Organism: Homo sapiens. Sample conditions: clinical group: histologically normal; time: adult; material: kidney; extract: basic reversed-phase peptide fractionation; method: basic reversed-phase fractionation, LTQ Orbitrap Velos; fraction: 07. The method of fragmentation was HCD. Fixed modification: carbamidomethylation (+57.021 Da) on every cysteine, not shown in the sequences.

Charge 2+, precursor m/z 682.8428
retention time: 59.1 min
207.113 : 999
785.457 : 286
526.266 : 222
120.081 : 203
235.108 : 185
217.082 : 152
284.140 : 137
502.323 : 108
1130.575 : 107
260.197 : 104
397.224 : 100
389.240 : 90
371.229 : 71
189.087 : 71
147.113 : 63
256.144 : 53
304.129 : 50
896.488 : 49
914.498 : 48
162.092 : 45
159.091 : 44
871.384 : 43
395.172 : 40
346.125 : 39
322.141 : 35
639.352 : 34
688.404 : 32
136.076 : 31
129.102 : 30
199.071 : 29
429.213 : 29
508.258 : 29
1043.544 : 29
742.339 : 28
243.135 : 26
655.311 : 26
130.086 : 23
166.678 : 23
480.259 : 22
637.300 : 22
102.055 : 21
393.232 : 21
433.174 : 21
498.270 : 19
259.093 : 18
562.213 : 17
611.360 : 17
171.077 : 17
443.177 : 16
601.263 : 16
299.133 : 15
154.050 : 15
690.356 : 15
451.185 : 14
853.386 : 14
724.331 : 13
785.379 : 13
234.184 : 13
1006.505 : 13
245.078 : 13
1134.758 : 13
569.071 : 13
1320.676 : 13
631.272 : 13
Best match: SFSEEPWLEIK - secure
Mods: none
Elemental formula: C64H93N13O20
Calculated monoisotopic mass: 1363.6660 Da
Precursor error: +3.7 ppm
Intensity explained: 87%
Protein: Nesprin-2 (SYNE2, Q8WXH0)
Organism: Homo sapiens
Order not fixed by the main ion series: S1-F2
Annotation: immonium E at 102.055 | immonium F at 120.081 | y1-H2O at 129.102 | y1-NH3 at 130.086 | y1 at 147.113 | immonium W at 159.091 | SE-CO internal at 189.087 | SE-H2O internal at 199.071 | a2 at 207.113 | SE internal at 217.082 | b2 at 235.108 | LE internal at 243.135 | PW-CO internal at 256.144 | EE internal at 259.093 | y2 at 260.197 | PW internal at 284.140 | b3-H2O at 304.129 | b3 at 322.141 | SEE internal at 346.125 | y3-H2O at 371.229 | y3 at 389.240 | y6²⁺ at 393.232 | PWL internal at 397.224 | WLE internal at 429.213 | b4-H2O at 433.174 | SEEP internal at 443.177 | b4 at 451.185 | y4 at 502.323 | EPWL internal at 526.266 | b5-H2O at 562.213 | PWLEI internal at 639.352 | y5 at 688.404 | y6 at 785.457 | y7-H2O at 896.488 | y7 at 914.498 | y8 at 1043.544 | y9 at 1130.575